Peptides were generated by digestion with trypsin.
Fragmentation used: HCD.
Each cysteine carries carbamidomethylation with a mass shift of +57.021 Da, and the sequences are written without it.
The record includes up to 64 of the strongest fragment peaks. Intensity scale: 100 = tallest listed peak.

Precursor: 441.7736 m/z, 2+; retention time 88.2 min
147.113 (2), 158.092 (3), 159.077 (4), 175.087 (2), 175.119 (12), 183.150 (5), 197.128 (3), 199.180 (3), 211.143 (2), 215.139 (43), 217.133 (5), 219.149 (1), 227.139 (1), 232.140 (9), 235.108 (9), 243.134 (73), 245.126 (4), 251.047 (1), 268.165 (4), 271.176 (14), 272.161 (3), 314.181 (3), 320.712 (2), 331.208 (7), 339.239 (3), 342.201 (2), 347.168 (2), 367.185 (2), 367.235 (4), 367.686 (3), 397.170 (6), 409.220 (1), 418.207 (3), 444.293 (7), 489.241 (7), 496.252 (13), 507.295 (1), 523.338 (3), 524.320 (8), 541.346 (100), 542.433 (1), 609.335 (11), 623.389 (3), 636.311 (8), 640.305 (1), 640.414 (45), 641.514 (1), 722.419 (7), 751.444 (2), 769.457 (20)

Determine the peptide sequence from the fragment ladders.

With a charge of 2+, the precursor at m/z 441.7736 amounts to 881.533 Da as a neutral molecule.

y series, C-terminal residue first, counted from water plus a proton (19.018):
y1 175.119: +156.101 = R
y? 331.208: +156.089 = a gap that could be R, or G + V
y? 444.293: +113.085 = L/I
y? 541.346: +97.053 = P
y? 640.414: +99.068 = V
y? 769.457: +129.043 = E
The whole peptide (MH+) lies 113.08 above the last y ion, matching L/I

The b ladder begins at 1.007 (a proton) and is read from the N-terminus:
b2 243.134: +242.127 = a gap that could be E + L/I, or K + N
b3 342.201: +99.067 = V

Reading, N- to C-terminus: LEVPL<gap 156.089>R (unresolved stretches are given as masses). Any L could be I.

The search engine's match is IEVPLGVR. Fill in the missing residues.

The gap of 156.089 is GV, calculated 156.090.
The peptide's calculated mass is 881.533 Da.

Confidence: 99%
Ion assignments: 175.119 (y1), 331.208 (y3), 444.293 (y4), 541.346 (y5), 271.176 (y5++), 640.414 (y6), 320.712 (y6++), 769.457 (y7), 243.134 (b2), 342.201 (b3), 158.092 (y1-NH3), 314.181 (y3-NH3), 524.320 (y5-NH3), 623.389 (y6-NH3), 751.444 (y7-H2O), 215.139 (a2), 183.150 (PL-CO internal), 197.128 (VP internal), 211.143 (PL internal), 268.165 (PLG internal), 367.235 (VPLG internal)